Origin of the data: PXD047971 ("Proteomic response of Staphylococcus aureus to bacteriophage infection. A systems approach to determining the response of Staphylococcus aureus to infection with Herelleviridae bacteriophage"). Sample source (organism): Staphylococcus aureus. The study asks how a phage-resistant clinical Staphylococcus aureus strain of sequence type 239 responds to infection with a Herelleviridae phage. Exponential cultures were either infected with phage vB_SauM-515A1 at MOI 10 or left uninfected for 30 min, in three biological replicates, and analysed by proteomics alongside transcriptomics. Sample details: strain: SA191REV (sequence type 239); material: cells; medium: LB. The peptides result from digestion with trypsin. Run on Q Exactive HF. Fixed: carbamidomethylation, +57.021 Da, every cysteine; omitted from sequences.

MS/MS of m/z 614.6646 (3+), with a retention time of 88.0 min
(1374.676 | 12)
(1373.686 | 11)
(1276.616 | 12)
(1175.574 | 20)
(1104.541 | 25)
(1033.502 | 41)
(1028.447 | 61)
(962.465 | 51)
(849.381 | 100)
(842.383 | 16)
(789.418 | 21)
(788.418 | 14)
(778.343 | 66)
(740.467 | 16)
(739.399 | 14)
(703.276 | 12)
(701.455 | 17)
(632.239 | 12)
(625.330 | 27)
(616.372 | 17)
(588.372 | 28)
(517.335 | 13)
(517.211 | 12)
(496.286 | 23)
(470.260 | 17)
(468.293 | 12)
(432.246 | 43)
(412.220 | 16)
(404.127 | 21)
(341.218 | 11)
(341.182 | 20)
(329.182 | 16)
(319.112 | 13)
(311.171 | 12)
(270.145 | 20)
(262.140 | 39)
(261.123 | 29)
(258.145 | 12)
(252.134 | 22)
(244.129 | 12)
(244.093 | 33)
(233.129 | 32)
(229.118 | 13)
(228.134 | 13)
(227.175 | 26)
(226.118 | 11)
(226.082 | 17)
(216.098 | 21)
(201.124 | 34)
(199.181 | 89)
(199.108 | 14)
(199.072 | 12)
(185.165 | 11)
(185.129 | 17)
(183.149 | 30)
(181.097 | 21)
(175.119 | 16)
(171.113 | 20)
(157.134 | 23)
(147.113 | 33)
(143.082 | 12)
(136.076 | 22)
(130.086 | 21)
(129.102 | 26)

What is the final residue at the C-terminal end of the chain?
K (lysine).

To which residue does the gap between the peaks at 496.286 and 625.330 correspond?
A gap of 129.044 fits glutamate (E), residue mass 129.043.

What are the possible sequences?
REPIECGADLIAGSLIK, probability 99%

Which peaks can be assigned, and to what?
147.11: y1; 517.34: y5; 588.37: y6; 701.46: y7; 496.29: b4; 625.33: b5; 842.38: b7; 1028.45: b9; 129.10: y1-H2O; 130.09: y1-NH3; 468.29: a4

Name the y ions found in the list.
y1, y5, y6 and y7.

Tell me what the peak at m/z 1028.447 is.
That peak, m/z 1028.447, is b9: the first 9 residues (REPIECGAD), charge 1+.

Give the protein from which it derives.
Aminotransferase class I/II-fold pyridoxal phosphate-dependent enzyme (GAY51_07600, A0A6B5I0I7), residues 209 to 225 (shared; other genes: 16).

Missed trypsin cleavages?
Missed sites: 1, after R1.